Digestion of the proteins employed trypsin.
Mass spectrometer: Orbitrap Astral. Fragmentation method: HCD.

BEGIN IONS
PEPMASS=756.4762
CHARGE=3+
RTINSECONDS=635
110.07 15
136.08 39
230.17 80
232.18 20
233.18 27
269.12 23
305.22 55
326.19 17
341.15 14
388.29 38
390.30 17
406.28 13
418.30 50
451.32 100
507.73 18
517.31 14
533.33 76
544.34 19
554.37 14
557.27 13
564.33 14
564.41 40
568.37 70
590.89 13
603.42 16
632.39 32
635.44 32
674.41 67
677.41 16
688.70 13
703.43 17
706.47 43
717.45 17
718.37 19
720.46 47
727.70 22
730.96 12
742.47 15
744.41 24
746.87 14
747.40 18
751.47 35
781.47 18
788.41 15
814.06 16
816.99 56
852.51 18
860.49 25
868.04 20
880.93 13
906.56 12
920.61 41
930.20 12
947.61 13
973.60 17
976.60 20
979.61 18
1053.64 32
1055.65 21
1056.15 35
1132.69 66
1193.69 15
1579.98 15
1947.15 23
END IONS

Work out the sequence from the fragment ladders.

Precursor: m/z 756.4762; charge: 3+; neutral mass: 2266.407 Da.

y ladder, starting at 19.018 for water plus a proton, read from the C-terminus:
y1 451.32: +432.30 = K(+304.21)
y2 564.41: +113.09 = L/I
y3 635.44: +71.03 = A
y4 706.47: +71.03 = A
y6 920.61: +214.14 = maybe L/I + T; order not shown
y8 1132.69: +212.08 = maybe D + P; order not shown
Mass difference, last y ion to MH+: 1134.72 = an unassigned stretch

Here is the b series, read from the N-terminus and starting from a proton (1.007):
b1 418.30: +417.29 = L/I with the terminal +304.21
b2 533.33: +115.03 = D
b3 632.39: +99.06 = V
b4 703.43: +71.04 = A

Given the precursor mass, the b ion at 703.43 and the y ion at 1132.69 break bonds that are 432.30 apart: K(+304.21)

Putting the steps together: [+304.2071]-LDVAK[+304.2071][gap 212.08][gap 214.14]AALK[+304.2071]. This is not a full sequence. Leu and Ile weigh the same, so both are written L.

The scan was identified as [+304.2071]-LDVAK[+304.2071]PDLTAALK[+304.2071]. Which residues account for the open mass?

PD accounts for the 212.08 gap (calc. 212.080).
LT accounts for the 214.14 gap (calc. 214.132).
Total: 2266.408 Da calculated, 2266.407 Da from the precursor.

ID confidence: confident, 99%
Identified fragments:
305.22	intact tag
390.30	a1
418.30	b1
451.32	y1
533.33	b2
564.41	y2
568.37	b5++
632.39	b3
635.44	y3
674.41	b7++
703.43	b4
706.47	y4
730.96	b8++
781.47	b9++
816.99	b10++
852.51	b11++
868.04	y11++
920.61	y6
1132.69	y8